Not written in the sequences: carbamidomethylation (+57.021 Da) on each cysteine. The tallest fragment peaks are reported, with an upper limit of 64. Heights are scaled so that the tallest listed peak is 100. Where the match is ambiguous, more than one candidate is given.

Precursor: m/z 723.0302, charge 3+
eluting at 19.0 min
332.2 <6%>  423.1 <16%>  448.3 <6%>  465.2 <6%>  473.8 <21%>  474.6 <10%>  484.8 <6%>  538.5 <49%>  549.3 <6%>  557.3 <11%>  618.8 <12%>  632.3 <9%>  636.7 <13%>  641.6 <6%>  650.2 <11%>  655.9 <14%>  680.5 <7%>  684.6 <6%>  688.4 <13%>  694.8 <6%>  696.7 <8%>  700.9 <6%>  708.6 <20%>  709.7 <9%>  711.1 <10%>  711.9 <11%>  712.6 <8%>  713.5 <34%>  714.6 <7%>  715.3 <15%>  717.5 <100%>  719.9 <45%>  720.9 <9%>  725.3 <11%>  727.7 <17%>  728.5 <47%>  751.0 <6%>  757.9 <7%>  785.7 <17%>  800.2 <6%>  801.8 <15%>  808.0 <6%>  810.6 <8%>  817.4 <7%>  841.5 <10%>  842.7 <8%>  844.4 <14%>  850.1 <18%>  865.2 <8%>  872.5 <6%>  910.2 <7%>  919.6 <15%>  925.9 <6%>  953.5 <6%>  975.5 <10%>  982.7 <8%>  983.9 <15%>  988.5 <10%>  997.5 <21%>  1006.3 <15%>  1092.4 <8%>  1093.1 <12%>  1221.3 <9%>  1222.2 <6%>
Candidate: ALQREDSYEEQIRTVSSR
Reliability: very strong, 99%
PTMs: none
Molecular formula: C89H147N29O34
Theoretical neutral mass: 2166.0665 Da
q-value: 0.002
Protein match: Tropomyosin isoforms c/e (lev-11, Q27249)
Stretches of unproven order: A1-R4, Y8-E9, E10-R13
What each peak is:
332.2 <6%>[y3-NH3]  423.1 <16%>[?]  448.3 <6%>[y4]  465.2 <6%>[?]  473.8 <21%>[?]  474.6 <10%>[?]  484.8 <6%>[?]  538.5 <49%>[y9++]  549.3 <6%>[y5]  557.3 <11%>[?]  618.8 <12%>[?]  632.3 <9%>[?]  636.7 <13%>[?]  641.6 <6%>[?]  650.2 <11%>[?]  655.9 <14%>[?]  680.5 <7%>[?]  684.6 <6%>[y11++]  688.4 <13%>[y6-NH3]  694.8 <6%>[?]  696.7 <8%>[?]  700.9 <6%>[?]  708.6 <20%>[?]  709.7 <9%>[?]  711.1 <10%>[?]  711.9 <11%>[?]  712.6 <8%>[?]  713.5 <34%>[b6]  714.6 <7%>[b6 isotope]  715.3 <15%>[?]  717.5 <100%>[precursor-H2O+++]  719.9 <45%>[?]  720.9 <9%>[?]  725.3 <11%>[?]  727.7 <17%>[y12++]  728.5 <47%>[?]  751.0 <6%>[?]  757.9 <7%>[?]  785.7 <17%>[y13++]  800.2 <6%>[?]  801.8 <15%>[?]  808.0 <6%>[?]  810.6 <8%>[?]  817.4 <7%>[?]  841.5 <10%>[?]  842.7 <8%>[?]  844.4 <14%>[?]  850.1 <18%>[y14++]  865.2 <8%>[?]  872.5 <6%>[?]  910.2 <7%>[b15++]  919.6 <15%>[?]  925.9 <6%>[?]  953.5 <6%>[b16++]  975.5 <10%>[?]  982.7 <8%>[?]  983.9 <15%>[?]  988.5 <10%>[?]  997.5 <21%>[b17++]  1006.3 <15%>[?]  1092.4 <8%>[b9]  1093.1 <12%>[?]  1221.3 <9%>[?]  1222.2 <6%>[?]

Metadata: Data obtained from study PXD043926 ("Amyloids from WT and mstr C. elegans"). The sample was prepared from Caenorhabditis elegans. The study profiles the amyloid proteome of Caenorhabditis elegans, comparing wild-type (N2) worms with an mstr strain. Amyloids were enriched from young adult worms and analysed by bottom-up proteomics. Young adult worms homogenized in NP-40 lysis buffer, Benzonase-treated; insoluble pellet washed, amyloids recovered in water washes and salted out with 200 mM NaCl; trypsin and chymotrypsin digestion; Orbitrap Fusion Lumos LC-MS/MS. Sample details: strain: N2; genotype: wild type; material: whole worms; time: young adult; extract: amyloid enrichment (water-recovered, NaCl-precipitated insoluble fraction). Digestion: trypsin. Instrument = Orbitrap Fusion Lumos; fragmentation = HCD. Expect fragment mass errors of up to 0.5 m/z.